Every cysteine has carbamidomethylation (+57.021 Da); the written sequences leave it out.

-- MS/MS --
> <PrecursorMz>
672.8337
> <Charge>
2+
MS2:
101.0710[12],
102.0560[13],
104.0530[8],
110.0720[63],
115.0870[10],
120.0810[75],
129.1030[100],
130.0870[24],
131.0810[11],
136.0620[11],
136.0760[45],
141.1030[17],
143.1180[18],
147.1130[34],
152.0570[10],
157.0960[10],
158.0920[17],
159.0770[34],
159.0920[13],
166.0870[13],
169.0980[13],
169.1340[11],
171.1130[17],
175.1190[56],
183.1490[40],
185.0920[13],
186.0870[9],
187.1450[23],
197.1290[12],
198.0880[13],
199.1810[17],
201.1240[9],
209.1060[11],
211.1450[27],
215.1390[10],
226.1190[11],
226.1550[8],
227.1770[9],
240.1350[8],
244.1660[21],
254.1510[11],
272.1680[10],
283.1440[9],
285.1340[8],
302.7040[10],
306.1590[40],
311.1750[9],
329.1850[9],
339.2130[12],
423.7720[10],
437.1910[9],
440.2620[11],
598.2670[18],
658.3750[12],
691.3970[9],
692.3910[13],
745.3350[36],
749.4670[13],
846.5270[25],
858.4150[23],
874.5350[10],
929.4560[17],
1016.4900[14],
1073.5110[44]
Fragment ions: 175.1190 y1; 306.1590 y2; 598.2670 y4; 745.3350 y5; 858.4150 y6; 929.4560 y7; 1016.4900 y8; 1073.5110 y9; 159.0770 b2; 329.1850 b4; 158.0920 y1-17; 254.1510 b3-18; 311.1750 b4-18; 131.0810 a2; 244.1660 a3; 102.0560 immonium E; 104.0530 immonium M; 120.0810 immonium F; 136.0760 immonium Y
Proposed peptides:
  TGLGSALFYEMR: 0.99
Calculated monoisotopic mass: 1343.6544 Da
Explained intensity: 40%
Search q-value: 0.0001
Source protein: 3-isopropylmalate dehydratase (leu-2, Q7RZ87)
Taxon: Neurospora crassa

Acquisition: The sample derives from Neurospora crassa. Proteins were proteolysed with trypsin. Instrument = Q Exactive.